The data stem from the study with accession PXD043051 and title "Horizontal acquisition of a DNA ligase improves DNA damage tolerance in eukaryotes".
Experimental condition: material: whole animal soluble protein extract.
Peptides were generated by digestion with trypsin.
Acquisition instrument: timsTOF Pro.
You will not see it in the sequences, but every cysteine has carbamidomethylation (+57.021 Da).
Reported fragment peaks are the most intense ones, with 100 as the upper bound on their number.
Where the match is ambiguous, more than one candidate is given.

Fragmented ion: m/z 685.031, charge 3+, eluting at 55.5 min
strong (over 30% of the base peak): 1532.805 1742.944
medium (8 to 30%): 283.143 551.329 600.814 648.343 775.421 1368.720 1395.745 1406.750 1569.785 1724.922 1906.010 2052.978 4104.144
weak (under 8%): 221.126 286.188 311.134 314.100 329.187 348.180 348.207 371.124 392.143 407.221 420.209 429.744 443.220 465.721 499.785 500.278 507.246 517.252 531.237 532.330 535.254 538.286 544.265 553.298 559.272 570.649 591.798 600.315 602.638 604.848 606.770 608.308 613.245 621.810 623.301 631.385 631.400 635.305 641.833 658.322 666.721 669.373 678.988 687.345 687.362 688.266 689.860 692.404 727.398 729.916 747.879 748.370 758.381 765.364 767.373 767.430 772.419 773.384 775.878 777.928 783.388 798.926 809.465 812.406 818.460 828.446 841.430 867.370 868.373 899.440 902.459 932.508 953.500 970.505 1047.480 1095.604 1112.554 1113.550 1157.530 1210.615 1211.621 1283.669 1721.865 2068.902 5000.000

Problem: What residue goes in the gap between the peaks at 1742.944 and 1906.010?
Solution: Measured gap 163.066 versus residue mass 163.063: a match to tyrosine (Y).

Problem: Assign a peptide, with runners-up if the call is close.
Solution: FYPLHLAVVNNHLECVK
Est. probability: 0.99

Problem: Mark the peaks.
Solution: [(535.25, "y4"), (648.34, "y5 +L"), (899.44, "y7 +NH"), (507.25, "y8(2+) +N"), (1112.55, "y9 +V"), (1211.62, "y10 +V"), (641.83, "y11(2+) +A"), (1395.75, "y12 +L"), (1532.81, "y13 +H"), (1742.94, "y15 +PL"), (1906.01, "y16 +Y"), (953.50, "y16(2+)"), (311.13, "b2 +FY"), (517.25, "y4-H2O"), (689.86, "y12-NH3(2+)"), (758.38, "y13-NH3(2+)"), (1724.92, "y15-H2O"), (283.14, "a2"), (1113.55, "y9 M+1")]

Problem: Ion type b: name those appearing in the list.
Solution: b2.